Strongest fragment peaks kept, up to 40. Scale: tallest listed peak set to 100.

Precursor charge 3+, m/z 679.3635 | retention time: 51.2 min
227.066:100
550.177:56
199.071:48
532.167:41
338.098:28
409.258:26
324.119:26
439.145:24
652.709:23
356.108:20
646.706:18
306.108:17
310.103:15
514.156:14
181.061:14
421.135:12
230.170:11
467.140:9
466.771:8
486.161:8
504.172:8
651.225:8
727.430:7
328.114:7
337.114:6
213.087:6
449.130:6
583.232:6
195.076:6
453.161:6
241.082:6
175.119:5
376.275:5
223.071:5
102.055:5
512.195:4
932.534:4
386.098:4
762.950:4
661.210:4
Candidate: (tmt)-S(ph)DAPPLTLDGIK(tmt)DR (prob. 45%)
Ion assignments:
175.119  y1
230.170  tag ion
409.258  y5^2
466.771  y6^2
512.195  b2
583.232  b3
646.706  p-H3PO4^3
727.430  y11^2
762.950  y12^2
932.534  y6

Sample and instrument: The sample was prepared from Mus musculus. Recorded for this sample: strain: C57BL/6J; material: quadriceps muscle; extract: TiO2 phosphopeptide enrichment (acetyl-lysine flow-through); sex: female; mixed groups: young, aged, aged + Corylin, pooled reference. Digestion of the proteins employed trypsin. The mass spectrometer used for acquisition was Orbitrap Fusion Lumos.